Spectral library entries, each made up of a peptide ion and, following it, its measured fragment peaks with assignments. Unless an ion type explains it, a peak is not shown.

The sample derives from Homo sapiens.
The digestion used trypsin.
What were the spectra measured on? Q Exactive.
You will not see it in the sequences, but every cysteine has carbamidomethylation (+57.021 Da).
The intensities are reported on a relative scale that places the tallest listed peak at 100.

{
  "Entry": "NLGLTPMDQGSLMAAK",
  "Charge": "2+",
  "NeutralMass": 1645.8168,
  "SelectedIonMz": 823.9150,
  "msms": [[1419.697,14,"y14"],[1249.592,29,"y12"],[1148.542,100,"y11"],[920.444,18,"y9"],[677.367,12,"y7"],[574.775,21,"y11^2"],[285.156,64,"b3"],[272.158,14,"y3-NH3"],[228.134,78,"b2"],[200.139,47,"a2"],[147.112,16,"y1"],[129.102,21,"y1-H2O"]]
}
Estimated probability: 0.99